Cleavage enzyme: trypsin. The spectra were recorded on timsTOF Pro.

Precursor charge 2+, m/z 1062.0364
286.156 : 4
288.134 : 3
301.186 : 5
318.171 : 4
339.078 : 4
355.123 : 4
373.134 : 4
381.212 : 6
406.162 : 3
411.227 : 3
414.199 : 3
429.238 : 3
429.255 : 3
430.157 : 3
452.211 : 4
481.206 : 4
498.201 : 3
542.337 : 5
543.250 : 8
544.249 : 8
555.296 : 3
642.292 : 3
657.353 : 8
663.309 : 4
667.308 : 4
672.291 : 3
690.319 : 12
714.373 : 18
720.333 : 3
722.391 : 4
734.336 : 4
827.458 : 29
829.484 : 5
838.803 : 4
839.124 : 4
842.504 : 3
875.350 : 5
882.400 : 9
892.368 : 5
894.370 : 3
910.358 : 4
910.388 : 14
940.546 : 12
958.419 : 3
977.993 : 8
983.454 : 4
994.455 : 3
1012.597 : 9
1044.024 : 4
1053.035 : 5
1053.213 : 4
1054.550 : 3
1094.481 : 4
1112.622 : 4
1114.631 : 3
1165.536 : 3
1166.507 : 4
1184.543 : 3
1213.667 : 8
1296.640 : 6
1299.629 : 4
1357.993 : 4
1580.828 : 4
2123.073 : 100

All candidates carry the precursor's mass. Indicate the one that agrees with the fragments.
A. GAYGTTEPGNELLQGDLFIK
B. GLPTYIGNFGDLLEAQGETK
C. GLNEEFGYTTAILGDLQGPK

The answer is GLNEEFGYTTAILGDLQGPK, option C.

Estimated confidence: very high
Matched peaks:
301.19 y3
355.12 internal-NEE-H2O
373.13 internal-NEE
406.16 internal-EEF
414.20 b4
429.24 y4
542.34 y5
543.25 b5
657.35 y6
672.29 b6-H2O
690.32 b6
714.37 y7
827.46 y8
882.40 a8
892.37 b8-H2O
910.39 b8
940.55 y9
1053.04 prec-H2O^2
1094.48 b10-H2O
1112.62 y11
1165.54 b11-H2O
1166.51 b11-NH3
1213.67 y12
1580.83 y15